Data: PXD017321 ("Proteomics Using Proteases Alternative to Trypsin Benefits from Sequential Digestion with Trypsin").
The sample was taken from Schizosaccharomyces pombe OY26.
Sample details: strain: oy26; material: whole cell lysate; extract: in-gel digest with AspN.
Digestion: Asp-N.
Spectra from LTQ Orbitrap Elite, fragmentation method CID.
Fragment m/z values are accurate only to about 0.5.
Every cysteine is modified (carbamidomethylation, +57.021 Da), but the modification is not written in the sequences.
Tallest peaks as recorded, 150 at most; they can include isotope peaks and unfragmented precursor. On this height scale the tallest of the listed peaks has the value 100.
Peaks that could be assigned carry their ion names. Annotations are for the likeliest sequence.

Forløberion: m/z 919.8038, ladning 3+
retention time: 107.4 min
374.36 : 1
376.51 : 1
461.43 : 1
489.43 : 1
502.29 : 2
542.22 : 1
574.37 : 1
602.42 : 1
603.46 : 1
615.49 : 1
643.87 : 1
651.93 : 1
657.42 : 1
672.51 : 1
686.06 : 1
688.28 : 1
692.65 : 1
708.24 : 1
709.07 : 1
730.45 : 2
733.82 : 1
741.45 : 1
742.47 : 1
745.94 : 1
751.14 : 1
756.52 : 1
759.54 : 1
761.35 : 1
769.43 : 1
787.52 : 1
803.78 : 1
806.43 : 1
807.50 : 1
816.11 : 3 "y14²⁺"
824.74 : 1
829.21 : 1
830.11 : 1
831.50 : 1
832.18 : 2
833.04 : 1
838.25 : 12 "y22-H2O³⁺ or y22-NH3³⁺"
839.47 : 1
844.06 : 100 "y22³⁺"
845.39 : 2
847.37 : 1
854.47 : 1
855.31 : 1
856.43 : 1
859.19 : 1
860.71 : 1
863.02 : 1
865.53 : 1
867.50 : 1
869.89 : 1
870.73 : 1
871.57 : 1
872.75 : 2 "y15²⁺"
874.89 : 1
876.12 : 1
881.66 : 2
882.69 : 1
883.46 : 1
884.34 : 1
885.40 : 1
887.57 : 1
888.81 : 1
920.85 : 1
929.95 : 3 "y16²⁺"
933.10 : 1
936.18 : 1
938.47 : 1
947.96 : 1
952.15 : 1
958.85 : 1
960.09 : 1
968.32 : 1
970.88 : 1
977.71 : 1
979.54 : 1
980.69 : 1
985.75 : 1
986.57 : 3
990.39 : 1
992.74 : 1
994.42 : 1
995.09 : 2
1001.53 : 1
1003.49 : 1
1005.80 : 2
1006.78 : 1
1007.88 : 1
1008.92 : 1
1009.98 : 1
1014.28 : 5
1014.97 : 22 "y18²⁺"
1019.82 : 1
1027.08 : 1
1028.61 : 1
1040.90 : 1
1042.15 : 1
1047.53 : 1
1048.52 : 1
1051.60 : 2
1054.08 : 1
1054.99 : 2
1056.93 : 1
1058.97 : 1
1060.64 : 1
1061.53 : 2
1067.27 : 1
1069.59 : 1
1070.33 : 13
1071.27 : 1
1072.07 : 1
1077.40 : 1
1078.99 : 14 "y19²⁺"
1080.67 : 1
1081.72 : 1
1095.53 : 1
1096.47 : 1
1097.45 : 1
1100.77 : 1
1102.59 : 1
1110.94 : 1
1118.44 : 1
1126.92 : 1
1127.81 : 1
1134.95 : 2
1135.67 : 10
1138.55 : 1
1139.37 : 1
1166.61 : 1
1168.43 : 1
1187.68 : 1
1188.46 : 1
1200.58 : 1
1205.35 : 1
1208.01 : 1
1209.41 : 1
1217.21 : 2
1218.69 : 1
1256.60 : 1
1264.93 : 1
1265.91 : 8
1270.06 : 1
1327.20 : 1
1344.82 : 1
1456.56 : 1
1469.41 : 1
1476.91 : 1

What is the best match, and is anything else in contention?
DLPYLQGLNINTIRVYQVDNSANH
Match confidence: 99%

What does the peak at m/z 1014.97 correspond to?
The m/z 1014.97 peak is y18²⁺, meaning the last 18 residues (GLNINTIRVYQVDNSANH), charge 2+.

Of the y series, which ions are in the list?
y14, y15, y16, y18, y19 and y22.

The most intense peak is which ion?
m/z 844.06 is due to y22³⁺, that is, the last 22 residues (PYLQGLNINTIRVYQVDNSANH), charge 3+.

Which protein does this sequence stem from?
1,3-beta-glucanosyltransferase gas5 (gas5, O13692), residues 73 to 96.